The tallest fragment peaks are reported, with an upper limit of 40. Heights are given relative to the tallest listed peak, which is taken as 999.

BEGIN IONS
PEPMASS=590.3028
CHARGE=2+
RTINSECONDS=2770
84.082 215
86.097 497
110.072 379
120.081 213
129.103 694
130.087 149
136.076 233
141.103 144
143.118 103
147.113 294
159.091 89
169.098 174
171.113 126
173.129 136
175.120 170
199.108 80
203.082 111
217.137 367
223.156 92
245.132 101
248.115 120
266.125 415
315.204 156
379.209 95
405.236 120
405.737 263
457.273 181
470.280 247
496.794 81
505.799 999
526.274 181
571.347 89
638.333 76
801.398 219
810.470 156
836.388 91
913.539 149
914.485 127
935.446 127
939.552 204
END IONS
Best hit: GAHIYFC[+71.0371]GLK
Estimated probability: 70%
Fragment assignments:
m/z 129.103: y1-18
m/z 86.097: immonium L/I
m/z 266.125: b3
m/z 110.072: immonium H
m/z 147.113: y1
m/z 136.076: immonium Y
m/z 801.398: y6
m/z 84.082: immonium K-17
m/z 120.081: immonium F
m/z 526.274: y8(2+)
m/z 130.087: y1-17
m/z 914.485: y7
m/z 248.115: b3-18
m/z 379.209: b4
m/z 638.333: y5

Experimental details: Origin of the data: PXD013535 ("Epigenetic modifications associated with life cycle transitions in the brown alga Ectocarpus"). Derived from Ectocarpus siliculosus. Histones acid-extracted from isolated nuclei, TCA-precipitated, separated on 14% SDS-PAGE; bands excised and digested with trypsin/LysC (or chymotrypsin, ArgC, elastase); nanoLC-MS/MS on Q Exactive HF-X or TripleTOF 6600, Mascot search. The digestion used trypsin. Acquisition details: instrument Q Exactive HF-X, fragmentation HCD.